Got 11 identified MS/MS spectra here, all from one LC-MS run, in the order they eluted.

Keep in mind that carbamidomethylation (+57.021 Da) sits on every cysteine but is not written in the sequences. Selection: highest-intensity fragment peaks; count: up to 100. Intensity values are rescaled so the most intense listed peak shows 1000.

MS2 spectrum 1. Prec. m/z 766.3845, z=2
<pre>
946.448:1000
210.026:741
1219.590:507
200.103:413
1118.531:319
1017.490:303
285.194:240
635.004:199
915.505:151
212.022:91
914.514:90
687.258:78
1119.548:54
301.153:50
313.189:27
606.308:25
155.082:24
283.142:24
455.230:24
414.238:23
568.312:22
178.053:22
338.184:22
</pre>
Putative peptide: AGAITTAPNESSGDLK
P(correct): 90%
Chemical formula: C63H106N18O26
Theoretical neutral mass: 1530.7526 Da
Cleavages seen: 6 of 15
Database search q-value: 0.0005
Annotation: 200.103: b3, 283.142: internal APN, 285.194: a4, 313.189: b4, 414.238: b5, 568.312: b7-H2O, 606.308: y6, 946.448: y9, 1017.490: y10, 1118.531: y11, 1219.590: y12

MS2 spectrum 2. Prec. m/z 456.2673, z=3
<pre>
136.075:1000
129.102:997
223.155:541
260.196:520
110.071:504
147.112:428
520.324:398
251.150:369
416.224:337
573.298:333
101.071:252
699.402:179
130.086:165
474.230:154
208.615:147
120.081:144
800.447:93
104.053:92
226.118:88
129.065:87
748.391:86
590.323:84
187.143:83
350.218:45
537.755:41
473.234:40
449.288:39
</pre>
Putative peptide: HIVVAVNKMDLK
P(correct): 99%
Chemical formula: C61H107N17O16S
Theoretical neutral mass: 1365.7802 Da
Cleavages seen: 6 of 11
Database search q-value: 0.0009
Annotation: 104.053: imm M, 110.071: imm H, 129.102: y1-H2O, 130.086: y1-NH3, 147.112: y1, 223.155: a2, 251.150: b2, 260.196: y2, 350.218: b3, 449.288: b4, 520.324: b5

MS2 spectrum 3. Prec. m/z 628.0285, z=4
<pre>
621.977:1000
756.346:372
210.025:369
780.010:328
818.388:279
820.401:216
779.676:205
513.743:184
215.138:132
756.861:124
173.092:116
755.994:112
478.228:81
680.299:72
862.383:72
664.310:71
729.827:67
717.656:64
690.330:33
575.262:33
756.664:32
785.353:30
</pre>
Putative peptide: ATADYYTHQVSMDAHGAHQSYR
P(correct): 90%
Chemical formula: C107H153N33O36S
Theoretical neutral mass: 2508.0877 Da
Cleavages seen: 10 of 21
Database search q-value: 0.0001
Annotation: 173.092: b2, 478.228: y8^2+, 513.743: y9^2+, 575.262: y15^3+, 680.299: y12^2+, 690.330: y5, 717.656: y18^3+, 729.827: y13^2+, 755.994: y19^3+, 779.676: y20^3+, 780.010: y20^3+ iso1, 785.353: y14-NH3^2+, 818.388: y7, 862.383: y15^2+

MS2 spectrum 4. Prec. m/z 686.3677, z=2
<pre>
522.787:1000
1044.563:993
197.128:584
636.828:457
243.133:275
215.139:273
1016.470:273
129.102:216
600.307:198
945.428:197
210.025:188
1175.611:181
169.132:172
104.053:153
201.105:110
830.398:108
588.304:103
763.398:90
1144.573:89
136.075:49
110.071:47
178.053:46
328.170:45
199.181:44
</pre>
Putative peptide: VPMPALTEETRK
P(correct): 90%
Chemical formula: C59H102N16O19S
Theoretical neutral mass: 1370.7228 Da
Cleavages seen: 4 of 11
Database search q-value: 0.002
Annotation: 104.053: imm M, 129.102: y1-H2O, 169.132: a2, 197.128: b2, 215.139: internal LT, 328.170: b3, 522.787: y9^2+, 588.304: y10^2+, 636.828: y11^2+, 763.398: y6, 1044.563: y9, 1175.611: y10

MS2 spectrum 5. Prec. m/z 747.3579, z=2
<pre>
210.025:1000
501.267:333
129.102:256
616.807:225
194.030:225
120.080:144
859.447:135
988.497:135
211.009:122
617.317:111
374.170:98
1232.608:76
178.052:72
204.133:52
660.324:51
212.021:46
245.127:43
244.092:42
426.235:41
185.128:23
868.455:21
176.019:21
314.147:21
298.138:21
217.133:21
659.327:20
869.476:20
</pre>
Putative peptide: SSSPFELSSAPAEKG
P(correct): 99%
Chemical formula: C64H100N16O25
Theoretical neutral mass: 1492.7046 Da
Cleavages seen: 7 of 14
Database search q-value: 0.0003
Annotation: 120.080: imm F, 204.133: y2, 244.092: b3-H2O, 298.138: internal PAE, 374.170: internal PFE, 426.235: internal PAEK, 501.267: y5, 616.807: y12^2+, 659.327: y7, 660.324: y13^2+, 859.447: y9, 988.497: y10, 1232.608: y12

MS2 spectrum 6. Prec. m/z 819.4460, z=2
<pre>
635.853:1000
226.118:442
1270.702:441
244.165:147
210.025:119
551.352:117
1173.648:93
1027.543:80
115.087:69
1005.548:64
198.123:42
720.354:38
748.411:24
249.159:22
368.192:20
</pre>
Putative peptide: AAPQPPAPVEEPPLPK
P(correct): 90%
Chemical formula: C76H120N18O22
Theoretical neutral mass: 1636.8825 Da
Cleavages seen: 5 of 15
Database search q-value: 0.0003
Annotation: 115.087: a2, 198.123: internal PQ-CO, 226.118: internal PQ, 244.165: y2, 368.192: b4, 551.352: y5, 635.853: y12^2+, 748.411: y14^2+, 1173.648: y11, 1270.702: y12

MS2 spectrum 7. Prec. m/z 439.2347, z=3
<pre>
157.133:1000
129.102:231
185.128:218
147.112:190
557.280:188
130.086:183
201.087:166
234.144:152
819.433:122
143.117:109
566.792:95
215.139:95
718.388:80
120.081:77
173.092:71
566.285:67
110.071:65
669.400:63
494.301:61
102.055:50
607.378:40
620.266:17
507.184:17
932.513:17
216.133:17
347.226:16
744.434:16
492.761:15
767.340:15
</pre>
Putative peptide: ALEEEHLFLSK
P(correct): 99%
Chemical formula: C60H94N14O19
Theoretical neutral mass: 1314.6820 Da
Cleavages seen: 7 of 10
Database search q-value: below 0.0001
Annotation: 102.055: imm E, 110.071: imm H, 120.081: imm F, 129.102: y1-H2O, 130.086: y1-NH3, 147.112: y1, 157.133: a2, 185.128: b2, 216.133: y2-H2O, 234.144: y2, 347.226: y3, 492.761: y8-H2O^2+, 494.301: y4, 557.280: y9-H2O^2+, 566.285: y9^2+, 607.378: y5, 744.434: y6

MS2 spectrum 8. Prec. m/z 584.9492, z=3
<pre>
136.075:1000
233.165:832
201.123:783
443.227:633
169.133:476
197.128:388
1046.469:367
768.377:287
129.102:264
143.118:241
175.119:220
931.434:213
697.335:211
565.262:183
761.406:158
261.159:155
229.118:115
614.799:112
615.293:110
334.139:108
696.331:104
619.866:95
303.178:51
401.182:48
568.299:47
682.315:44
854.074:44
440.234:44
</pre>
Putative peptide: LFEGFLDYAEQHQR
P(correct): 99%
Chemical formula: C80H113N21O24
Theoretical neutral mass: 1751.8267 Da
Cleavages seen: 10 of 13
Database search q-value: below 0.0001
Annotation: 136.075: imm Y, 175.119: y1, 201.123: internal LD-CO, 229.118: internal LD, 233.165: a2, 261.159: b2, 303.178: y2, 334.139: internal FEG, 440.234: y3, 568.299: y4, 682.315: y11^2+, 697.335: y5, 768.377: y6, 931.434: y7, 1046.469: y8

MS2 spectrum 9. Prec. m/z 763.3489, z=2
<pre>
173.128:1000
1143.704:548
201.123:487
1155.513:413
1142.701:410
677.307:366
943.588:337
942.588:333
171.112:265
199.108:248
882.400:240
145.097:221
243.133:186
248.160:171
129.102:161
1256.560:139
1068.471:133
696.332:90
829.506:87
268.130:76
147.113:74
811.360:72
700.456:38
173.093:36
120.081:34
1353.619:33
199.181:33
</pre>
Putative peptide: TAPTSWADFWDTK
P(correct): 99%
Chemical formula: C71H96N16O22
Theoretical neutral mass: 1524.6885 Da
Cleavages seen: 9 of 12
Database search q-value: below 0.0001
Annotation: 120.081: imm F, 129.102: y1-H2O, 145.097: a2, 147.113: y1, 173.093: b2, 248.160: y2, 677.307: y11^2+, 696.332: y5, 811.360: y6, 882.400: y7, 1068.471: y8, 1155.513: y9, 1256.560: y10, 1353.619: y11

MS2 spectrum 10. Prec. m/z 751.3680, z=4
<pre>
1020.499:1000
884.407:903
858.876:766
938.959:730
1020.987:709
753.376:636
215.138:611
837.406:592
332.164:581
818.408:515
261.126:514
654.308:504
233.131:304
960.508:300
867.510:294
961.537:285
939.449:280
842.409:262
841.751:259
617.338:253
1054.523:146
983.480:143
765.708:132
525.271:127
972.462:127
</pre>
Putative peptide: GRYVVENFQETPSVGDGLAVMVESYQK
P(correct): 90%
Chemical formula: C132H204N34O44S
Theoretical neutral mass: 3001.4491 Da
Cleavages seen: 7 of 26
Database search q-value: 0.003
Annotation: 525.271: y4, 654.308: y5, 753.376: y6, 818.408: b7, 884.407: y7, 983.480: y8, 1054.523: y9

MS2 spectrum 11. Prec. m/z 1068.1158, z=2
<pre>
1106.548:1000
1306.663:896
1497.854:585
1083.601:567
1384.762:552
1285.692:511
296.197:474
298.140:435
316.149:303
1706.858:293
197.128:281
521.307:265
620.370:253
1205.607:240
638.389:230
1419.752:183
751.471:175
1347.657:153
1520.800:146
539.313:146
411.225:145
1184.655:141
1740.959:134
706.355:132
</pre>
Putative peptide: VPVVGSVIVTTPQDLALLDAK
P(correct): 90%
Chemical formula: C97H167N23O30
Theoretical neutral mass: 2134.2249 Da
Cleavages seen: 9 of 20
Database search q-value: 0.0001
Annotation: 197.128: b2, 296.197: b3, 316.149: y3-NH3, 521.307: b6-H2O, 539.313: b6, 620.370: b7-H2O, 638.389: b7, 751.471: b8, 1083.601: y10, 1184.655: y11, 1285.692: y12, 1384.762: y13, 1497.854: y14, 1740.959: y17

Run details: The sample was obtained from Pseudomonas putida KT2440. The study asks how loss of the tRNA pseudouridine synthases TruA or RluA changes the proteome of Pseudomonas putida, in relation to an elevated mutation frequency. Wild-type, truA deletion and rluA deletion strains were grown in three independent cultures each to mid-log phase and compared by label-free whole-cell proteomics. Experimental condition: strain: PaW85 (KT2440 isogenic); material: whole cells; genotype: rluA deletion; medium: M9 glucose + casamino acids; time: mid-log phase. The digestion used trypsin. Instrument | LTQ Orbitrap XL.